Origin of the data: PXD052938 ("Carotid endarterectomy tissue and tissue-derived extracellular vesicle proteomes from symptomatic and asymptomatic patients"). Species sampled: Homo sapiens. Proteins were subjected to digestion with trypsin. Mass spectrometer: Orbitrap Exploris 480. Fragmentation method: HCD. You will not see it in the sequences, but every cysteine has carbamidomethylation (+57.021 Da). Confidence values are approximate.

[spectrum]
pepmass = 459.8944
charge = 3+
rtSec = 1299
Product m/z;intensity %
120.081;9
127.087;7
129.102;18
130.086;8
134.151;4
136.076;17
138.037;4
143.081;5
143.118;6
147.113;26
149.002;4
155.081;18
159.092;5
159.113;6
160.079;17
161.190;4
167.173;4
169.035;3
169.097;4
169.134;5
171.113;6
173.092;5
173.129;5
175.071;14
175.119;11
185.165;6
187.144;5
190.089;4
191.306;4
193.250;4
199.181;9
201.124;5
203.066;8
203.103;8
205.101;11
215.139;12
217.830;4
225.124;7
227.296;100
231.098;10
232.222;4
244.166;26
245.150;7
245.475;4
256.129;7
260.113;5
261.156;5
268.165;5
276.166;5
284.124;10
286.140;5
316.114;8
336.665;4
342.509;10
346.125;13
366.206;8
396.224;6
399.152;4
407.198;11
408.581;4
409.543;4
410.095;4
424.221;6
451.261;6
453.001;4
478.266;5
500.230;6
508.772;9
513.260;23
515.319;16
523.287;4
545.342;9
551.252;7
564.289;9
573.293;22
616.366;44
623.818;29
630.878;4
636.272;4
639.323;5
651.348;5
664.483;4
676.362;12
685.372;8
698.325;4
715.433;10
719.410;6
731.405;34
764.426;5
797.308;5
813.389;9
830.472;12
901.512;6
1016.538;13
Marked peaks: 129.102 = y1-H2O+, 130.086 = y1-NH3+, 147.113 = y1+, 205.101 = a2+, 286.140 = internal DAV, 316.114 = internal EDA, 346.125 = internal TED, 366.206 = y6++, 451.261 = y8++, 508.772 = y9++, 545.342 = y4+, 564.289 = y10-H2O++, 573.293 = y10++, 623.818 = y11++, 731.405 = y6+, 830.472 = y7+, 901.512 = y8+, 1016.538 = y9+
Possible identities:
* MTEDAVDAERLK [0.99]
Elemental formula: C56H96N16O22S; Error: +0.6 ppm; Explained intensity: 27%; Bond coverage: 8 of 11; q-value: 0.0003; Protein: Complement C3 (C3, P01024); Location: 990-1001; Specificity: one end was not made by the enzyme